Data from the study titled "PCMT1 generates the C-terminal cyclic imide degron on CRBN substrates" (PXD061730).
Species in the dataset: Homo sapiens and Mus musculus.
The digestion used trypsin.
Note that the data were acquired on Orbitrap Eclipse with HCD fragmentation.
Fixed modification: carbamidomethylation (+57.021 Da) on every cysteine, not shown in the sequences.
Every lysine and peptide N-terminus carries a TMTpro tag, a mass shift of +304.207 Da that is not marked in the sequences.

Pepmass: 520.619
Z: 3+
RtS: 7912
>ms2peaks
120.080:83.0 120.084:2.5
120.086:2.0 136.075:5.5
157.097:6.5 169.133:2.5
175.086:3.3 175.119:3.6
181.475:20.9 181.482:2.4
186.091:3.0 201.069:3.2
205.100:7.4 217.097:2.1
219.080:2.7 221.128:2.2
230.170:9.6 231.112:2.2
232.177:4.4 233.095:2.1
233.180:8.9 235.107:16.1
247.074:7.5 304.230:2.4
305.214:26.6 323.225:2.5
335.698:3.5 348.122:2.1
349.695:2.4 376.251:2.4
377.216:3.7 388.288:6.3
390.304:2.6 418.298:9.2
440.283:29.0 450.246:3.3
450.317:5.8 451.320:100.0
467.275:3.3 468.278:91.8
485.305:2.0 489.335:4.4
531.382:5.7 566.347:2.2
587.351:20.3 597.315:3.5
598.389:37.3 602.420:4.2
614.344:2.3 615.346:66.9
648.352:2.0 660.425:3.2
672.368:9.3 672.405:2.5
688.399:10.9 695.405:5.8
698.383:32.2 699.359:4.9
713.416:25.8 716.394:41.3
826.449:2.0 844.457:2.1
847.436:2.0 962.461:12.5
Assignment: YFTMDFK, confident, 99%
Modified residues: only the fixed ones | Calculated monoisotopic mass: 1558.8351 Da | Explained intensity: 77% | Cleavages seen: 6 of 6 | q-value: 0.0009 | Protein: Pituitary adenylate cyclase-activating polypeptide type I receptor (Adcyap1r1, P70205) | Residues the ladder does not order: none
What each peak is:
mz,ion
120.080,imm(F)
136.075,imm(Y)
205.100,TM-CO internal
219.080,MD-CO internal
233.095,TM internal
247.074,MD internal
305.214,intact tag
348.122,TMD internal
440.283,a1
451.320,y1
468.278,b1
587.351,a2
598.389,y2
615.346,b2
688.399,a3
695.405,y3-H2O
698.383,b3-H2O
713.416,y3
716.394,b3
826.449,y4-H2O
844.457,y4
847.436,b4
962.461,b5